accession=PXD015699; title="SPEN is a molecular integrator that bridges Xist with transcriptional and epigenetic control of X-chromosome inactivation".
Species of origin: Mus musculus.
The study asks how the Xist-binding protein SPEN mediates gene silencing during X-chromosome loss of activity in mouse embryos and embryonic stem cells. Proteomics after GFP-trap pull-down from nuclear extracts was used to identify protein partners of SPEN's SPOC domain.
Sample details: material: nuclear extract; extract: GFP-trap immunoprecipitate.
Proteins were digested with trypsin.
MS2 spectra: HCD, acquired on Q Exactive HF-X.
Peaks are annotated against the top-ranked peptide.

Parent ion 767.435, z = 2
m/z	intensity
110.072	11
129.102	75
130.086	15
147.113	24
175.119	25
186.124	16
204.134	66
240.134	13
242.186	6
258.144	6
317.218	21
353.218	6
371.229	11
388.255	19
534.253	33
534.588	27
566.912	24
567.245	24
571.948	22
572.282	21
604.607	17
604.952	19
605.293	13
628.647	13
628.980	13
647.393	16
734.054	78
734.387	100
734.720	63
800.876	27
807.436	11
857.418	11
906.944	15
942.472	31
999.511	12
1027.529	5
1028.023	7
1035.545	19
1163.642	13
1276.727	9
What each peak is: [(175.119, "y(1)"), (240.134, "b(2)-H2O"), (258.144, "b(2)"), (353.218, "b(3)-H2O"), (371.229, "b(3)"), (807.436, "y(6)"), (1035.545, "y(8)"), (1163.642, "y(9)"), (1276.727, "y(10)")]
Match: KEIKDILIQYDR (90%)
Mods: none
Formula: C69H116N18O21
Theoretical neutral mass: 1532.8562 Da
Explained intensity: 12%
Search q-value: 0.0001
Protein match: Small ribosomal subunit protein uS9 (Rps16, P14131)
Protein's organism: Mus musculus
Neutral mass: 1532.855 Da
Order not fixed by the main ion series: K1-E2, D5-I6, L7-D11